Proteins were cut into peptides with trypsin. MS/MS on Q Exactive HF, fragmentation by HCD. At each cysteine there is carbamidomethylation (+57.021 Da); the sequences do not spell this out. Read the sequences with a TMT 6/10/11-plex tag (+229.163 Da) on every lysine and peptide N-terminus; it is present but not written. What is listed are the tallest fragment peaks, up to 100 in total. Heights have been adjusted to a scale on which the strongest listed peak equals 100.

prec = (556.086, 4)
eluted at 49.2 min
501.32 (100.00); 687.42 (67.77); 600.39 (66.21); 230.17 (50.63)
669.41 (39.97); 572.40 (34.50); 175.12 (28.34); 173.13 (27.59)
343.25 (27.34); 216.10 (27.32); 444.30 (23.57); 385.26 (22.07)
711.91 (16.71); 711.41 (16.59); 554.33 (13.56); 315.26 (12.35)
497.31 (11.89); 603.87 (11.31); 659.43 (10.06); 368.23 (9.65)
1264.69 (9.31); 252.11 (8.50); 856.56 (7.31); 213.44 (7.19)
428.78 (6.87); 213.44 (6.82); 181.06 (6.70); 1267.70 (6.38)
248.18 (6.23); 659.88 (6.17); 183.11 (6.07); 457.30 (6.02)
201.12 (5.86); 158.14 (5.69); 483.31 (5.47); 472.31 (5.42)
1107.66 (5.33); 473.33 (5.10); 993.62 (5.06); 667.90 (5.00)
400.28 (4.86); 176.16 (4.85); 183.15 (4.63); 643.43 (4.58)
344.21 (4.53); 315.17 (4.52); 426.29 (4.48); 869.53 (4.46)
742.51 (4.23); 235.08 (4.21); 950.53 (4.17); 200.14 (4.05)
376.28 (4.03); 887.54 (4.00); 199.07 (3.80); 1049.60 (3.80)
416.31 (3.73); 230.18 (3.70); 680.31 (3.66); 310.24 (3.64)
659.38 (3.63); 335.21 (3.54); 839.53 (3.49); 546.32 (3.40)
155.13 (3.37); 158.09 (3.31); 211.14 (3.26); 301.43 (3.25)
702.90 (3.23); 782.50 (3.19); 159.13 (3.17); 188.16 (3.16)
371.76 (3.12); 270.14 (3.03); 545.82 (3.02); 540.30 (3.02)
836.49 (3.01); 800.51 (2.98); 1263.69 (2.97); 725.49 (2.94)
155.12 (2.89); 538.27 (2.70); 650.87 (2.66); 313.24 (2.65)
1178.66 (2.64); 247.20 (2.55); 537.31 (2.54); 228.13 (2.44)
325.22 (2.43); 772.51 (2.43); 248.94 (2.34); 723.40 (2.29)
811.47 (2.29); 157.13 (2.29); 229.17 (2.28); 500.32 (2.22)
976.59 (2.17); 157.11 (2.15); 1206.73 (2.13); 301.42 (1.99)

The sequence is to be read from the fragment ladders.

From precursor m/z 556.086 and charge 4+, the neutral mass comes to 2220.315 Da.

Here is the y series, read from the C-terminus and starting from water plus a proton (19.018):
y1 175.12: +156.10 = R
y3 385.26: +210.14 = perhaps L/I + P (order unknown)
y4 742.51: +357.25 = K(+229.16)
y5 856.56: +114.05 = N
y6 993.62: +137.06 = H
y7 1107.66: +114.04 = N
y8 1206.73: +99.07 = V
Going from the last y ion to the whole peptide (MH+): 1014.59 = a gap that this step does not resolve

Starting from a proton (1.007), the b series reads from the N-terminus:
b1 343.25: +342.24 = L/I with the terminal +229.16
b2 444.30: +101.05 = T
b3 501.32: +57.02 = G
b4 600.39: +99.07 = V
b5 687.42: +87.03 = S
b6 800.51: +113.09 = L/I
b7 887.54: +87.03 = S

The complement of y 1206.73 lies 128.06 from b 887.54: Q

Reading, N- to C-terminus: LTGVSLSQVNHNK<210.14>R (unresolved stretches are given as masses). Leu and Ile weigh the same, so both are written L.

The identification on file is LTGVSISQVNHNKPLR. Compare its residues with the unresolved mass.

PL accounts for the 210.14 gap (calc. 210.137).
Calculated mass 2220.311 Da; observed 2220.315 Da.

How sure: near certain
What each peak is: 157.11 = y1-18; 158.09 = y1-17; 173.13 = SI-28 internal; 175.12 = y1; 183.11 = SI-18 internal; 183.15 = PL-28 internal; 200.14 = QV-28 internal; 201.12 = SI internal; 211.14 = PL internal; 216.10 = SQ internal; 228.13 = QV internal; 230.17 = cleaved tag; 252.11 = NH internal; 315.17 = SQV internal; 315.26 = a1; 343.25 = b1; 368.23 = y3-17; 371.76 = y4(2+); 385.26 = y3; 416.31 = a2; 426.29 = b2-18; 428.78 = y5(2+); 444.30 = b2; 472.31 = NK internal; 473.33 = a3; 483.31 = b3-18; 497.31 = y6(2+); 501.32 = b3; 545.82 = y7-17(2+); 546.32 = y7-17(2+)+i; 554.33 = y7(2+); 572.40 = a4; 600.39 = b4; 603.87 = y8(2+); 659.38 = y9-17(2+); 659.43 = a5; 667.90 = y9(2+); 669.41 = b5-18; 687.42 = b5; 702.90 = y10-17(2+); 711.41 = y10(2+); 711.91 = y10(2+)+i; 723.40 = NHNK internal; 725.49 = y4-17; 742.51 = y4; 772.51 = a6; 782.50 = b6-18; 800.51 = b6; 811.47 = y12(2+); 839.53 = y5-17; 856.56 = y5; 869.53 = b7-18; 887.54 = b7; 976.59 = y6-17; 993.62 = y6; 1107.66 = y7; 1206.73 = y8